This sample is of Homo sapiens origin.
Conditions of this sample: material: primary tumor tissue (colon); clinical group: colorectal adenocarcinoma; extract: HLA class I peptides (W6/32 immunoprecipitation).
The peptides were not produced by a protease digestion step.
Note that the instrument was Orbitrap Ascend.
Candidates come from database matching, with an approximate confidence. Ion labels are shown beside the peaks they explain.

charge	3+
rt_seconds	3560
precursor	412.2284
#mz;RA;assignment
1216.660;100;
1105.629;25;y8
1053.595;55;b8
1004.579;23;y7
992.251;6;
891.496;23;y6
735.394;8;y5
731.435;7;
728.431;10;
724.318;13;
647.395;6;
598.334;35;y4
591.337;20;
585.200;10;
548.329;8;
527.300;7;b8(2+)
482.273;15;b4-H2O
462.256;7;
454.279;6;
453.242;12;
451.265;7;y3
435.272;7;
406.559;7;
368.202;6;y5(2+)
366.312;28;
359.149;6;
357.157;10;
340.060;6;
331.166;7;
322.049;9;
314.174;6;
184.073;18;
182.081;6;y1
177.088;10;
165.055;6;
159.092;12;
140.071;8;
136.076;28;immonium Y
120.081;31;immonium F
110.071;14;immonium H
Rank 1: ETIRHFRLY
How sure: 0.99
Mods: none | Calculated mass: 1233.6618 Da | Precursor mass error: +1.2 ppm | Cleavages seen: 7 of 8 | Source protein: Protein O-mannosyl-transferase TMEM260 (TMEM260, Q9NX78) | Residues: 666-674